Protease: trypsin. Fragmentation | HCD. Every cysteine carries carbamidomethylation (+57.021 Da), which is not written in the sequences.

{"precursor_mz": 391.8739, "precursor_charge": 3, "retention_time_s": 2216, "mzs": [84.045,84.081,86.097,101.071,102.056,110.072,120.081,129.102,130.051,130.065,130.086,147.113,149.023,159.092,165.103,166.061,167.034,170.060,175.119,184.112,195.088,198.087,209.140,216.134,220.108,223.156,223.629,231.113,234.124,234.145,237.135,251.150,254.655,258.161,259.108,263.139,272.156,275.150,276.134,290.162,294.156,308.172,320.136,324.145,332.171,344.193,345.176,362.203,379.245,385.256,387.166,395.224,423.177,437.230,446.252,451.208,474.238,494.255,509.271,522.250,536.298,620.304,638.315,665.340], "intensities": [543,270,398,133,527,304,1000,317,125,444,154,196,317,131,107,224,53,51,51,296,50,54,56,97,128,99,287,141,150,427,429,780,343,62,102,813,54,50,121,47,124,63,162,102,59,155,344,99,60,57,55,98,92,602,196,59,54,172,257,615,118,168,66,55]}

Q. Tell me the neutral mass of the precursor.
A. 1172.600 Da, i.e. (m/z − 1.00728) × 3.

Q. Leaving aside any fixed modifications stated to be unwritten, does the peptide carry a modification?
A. No modifications to list.

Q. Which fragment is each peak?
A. immonium E-H2O 84.045, immonium K-NH3 84.081, immonium L/I 86.097, immonium Q 101.071, immonium E 102.056, immonium H 110.072, immonium F 120.081, y1-H2O 129.102, y1-NH3 130.086, y1 147.113, immonium W 159.092, y2-H2O 216.134, a2 223.156, y2 234.145, b2 251.150, internal FQ 276.134, internal HW 324.145, y3-H2O 344.193, y3-NH3 345.176, y3 362.203, b3 437.230, y4 509.271, y8-NH3++ 522.250, b4 536.298, y5-H2O 620.304, y5 638.315, b5 665.340

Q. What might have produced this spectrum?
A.
  LHWVEFQSK - 99%

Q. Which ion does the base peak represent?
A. m/z 120.081, ion immonium F, the immonium ion of phenylalanine.